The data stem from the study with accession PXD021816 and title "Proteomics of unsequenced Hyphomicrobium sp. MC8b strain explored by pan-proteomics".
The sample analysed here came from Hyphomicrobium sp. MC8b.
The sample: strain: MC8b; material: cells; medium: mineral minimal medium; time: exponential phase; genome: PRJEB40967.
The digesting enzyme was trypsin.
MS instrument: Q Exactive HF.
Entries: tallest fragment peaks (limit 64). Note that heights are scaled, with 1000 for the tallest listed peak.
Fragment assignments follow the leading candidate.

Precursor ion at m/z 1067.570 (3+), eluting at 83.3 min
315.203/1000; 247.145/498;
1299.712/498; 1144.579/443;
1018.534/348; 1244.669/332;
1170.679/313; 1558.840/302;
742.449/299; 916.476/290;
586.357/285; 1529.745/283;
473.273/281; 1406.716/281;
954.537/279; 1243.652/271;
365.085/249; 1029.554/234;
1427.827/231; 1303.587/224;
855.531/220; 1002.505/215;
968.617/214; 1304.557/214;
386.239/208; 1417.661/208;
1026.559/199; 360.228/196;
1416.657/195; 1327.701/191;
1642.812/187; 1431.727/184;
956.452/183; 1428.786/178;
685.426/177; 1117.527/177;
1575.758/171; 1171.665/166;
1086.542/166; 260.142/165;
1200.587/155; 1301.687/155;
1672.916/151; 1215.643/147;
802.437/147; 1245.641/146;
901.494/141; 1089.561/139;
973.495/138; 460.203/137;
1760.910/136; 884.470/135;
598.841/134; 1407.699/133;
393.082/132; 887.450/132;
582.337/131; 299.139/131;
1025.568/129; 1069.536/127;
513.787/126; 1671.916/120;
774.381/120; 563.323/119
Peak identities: 315.203 = y3, 386.239 = y4, 473.273 = y5, 586.357 = y6, 685.426 = y7, 742.449 = y8, 855.531 = y9, 968.617 = y10, 1170.679 = y12, 1299.712 = y13, 1427.827 = y14, 1558.840 = y15, 1671.916 = y16, 774.381 = b7, 887.450 = b8, 1002.505 = b9, 1303.587 = b12, 1416.657 = b13, 1529.745 = b14, 1642.812 = b15, 460.203 = int(KESD), 1417.661 = b13 iso1, 1672.916 = y16 iso1
Suggested sequence: WSGSEVKIDGEDLLIMKESDILGVLSAPAK
ID confidence: 90%
Alternatives: -
Matched intensity: 43%; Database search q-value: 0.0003; Protein match: Co-chaperonin GroES (groES, A0A1I7MY54); Protein positions: 70-99; Neutral mass: 3199.688 Da; Residues whose order the peaks leave open: W1-K7, G10-D12, S19-D20, P28-K30